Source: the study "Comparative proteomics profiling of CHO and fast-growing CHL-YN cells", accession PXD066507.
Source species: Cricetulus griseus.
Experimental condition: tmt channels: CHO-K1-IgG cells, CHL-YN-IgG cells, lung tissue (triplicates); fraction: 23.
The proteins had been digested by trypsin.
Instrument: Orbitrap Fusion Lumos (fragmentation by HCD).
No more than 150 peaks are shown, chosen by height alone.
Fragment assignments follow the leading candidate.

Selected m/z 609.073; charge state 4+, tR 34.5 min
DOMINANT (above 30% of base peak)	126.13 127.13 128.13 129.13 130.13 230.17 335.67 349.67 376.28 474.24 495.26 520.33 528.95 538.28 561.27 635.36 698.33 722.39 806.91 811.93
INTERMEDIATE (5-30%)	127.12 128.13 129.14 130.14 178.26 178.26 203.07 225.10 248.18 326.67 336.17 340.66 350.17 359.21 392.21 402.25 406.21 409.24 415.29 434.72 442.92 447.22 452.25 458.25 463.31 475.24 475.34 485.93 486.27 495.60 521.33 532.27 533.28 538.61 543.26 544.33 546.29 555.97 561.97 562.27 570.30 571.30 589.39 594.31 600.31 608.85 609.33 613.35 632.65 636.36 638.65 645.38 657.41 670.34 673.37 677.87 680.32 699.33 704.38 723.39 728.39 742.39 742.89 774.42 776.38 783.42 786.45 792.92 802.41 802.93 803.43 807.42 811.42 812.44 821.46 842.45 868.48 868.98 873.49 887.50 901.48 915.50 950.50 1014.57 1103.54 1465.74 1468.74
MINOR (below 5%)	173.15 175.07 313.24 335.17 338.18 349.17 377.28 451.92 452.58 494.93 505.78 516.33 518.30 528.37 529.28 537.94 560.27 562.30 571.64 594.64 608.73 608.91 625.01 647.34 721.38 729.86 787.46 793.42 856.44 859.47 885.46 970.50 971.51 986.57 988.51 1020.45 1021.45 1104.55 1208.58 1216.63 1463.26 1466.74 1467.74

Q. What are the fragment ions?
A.
m/z 376.28: y1
m/z 463.31: y2
m/z 520.33: y3
m/z 635.36: y4
m/z 722.39: y5
m/z 821.46: y6
m/z 950.50: y7
m/z 1208.58: y9
m/z 783.42: y10 2+
m/z 811.93: y11 2+
m/z 868.48: y12 2+
m/z 625.01: y13 3+
m/z 359.21: b1
m/z 474.24: b2
m/z 561.27: b3
m/z 698.33: b4
m/z 349.67: b4 2+
m/z 811.42: b5
m/z 406.21: b5 2+
m/z 434.72: b6 2+
m/z 613.35: b7 2+
m/z 409.24: b7 3+
m/z 677.87: b8 2+
m/z 452.25: b8 3+
m/z 742.39: b9 2+
m/z 495.26: b9 3+
m/z 806.91: b10 2+
m/z 538.28: b10 3+
m/z 856.44: b11 2+
m/z 571.30: b11 3+
m/z 600.31: b12 3+
m/z 638.65: b13 3+
m/z 704.38: y5-H2O
m/z 774.42: y10-H2O 2+
m/z 802.93: y11-H2O 2+
m/z 859.47: y12-H2O 2+
m/z 543.26: b3-H2O
m/z 680.32: b4-H2O
m/z 340.66: b4-H2O 2+
m/z 533.28: a3
m/z 670.34: a4
m/z 175.07: int DS-CO
m/z 203.07: int DS
m/z 225.10: int SH
m/z 338.18: int SHI
m/z 415.29: int GK(tmt)
m/z 528.37: int IGK(tmt)
m/z 544.33: int GK(tmt)E
m/z 657.41: int IGK(tmt)E
m/z 673.37: int GK(tmt)EE
m/z 230.17: whole tag
m/z 126.13: tag reporter
m/z 127.12: tag reporter
m/z 127.13: tag reporter
m/z 128.13: tag reporter
m/z 128.13: tag reporter
m/z 129.13: tag reporter
m/z 129.14: tag reporter
m/z 130.13: tag reporter
m/z 130.14: tag reporter
m/z 350.17: b4 2+ M+1
m/z 377.28: y1 M+1
m/z 452.58: b8 3+ M+1
m/z 475.24: b2 M+1
m/z 495.60: b9 3+ M+1
m/z 521.33: y3 M+1
m/z 538.61: b10 3+ M+1
m/z 562.27: b3 M+1
m/z 571.64: b11 3+ M+1
m/z 636.36: y4 M+1
m/z 699.33: b4 M+1
m/z 723.39: y5 M+1
m/z 742.89: b9 2+ M+1
m/z 803.43: y11-H2O 2+ M+1
m/z 807.42: b10 2+ M+1
m/z 812.44: y11 2+ M+1
m/z 868.98: y12 2+ M+1

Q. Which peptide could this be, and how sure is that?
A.
#1 (tmt)-EDSHIGK(tmt)EEEVSDGSK(tmt), 0.99
Probably mixed in: (tmt)-GC(cam)VTEEDNTNVK(tmt), charge 3, m/z 608.65; its peaks: b2 447.22, y2 475.34, b3 546.29, y3 589.39, b4 647.34, b5 776.38, b7 1020.45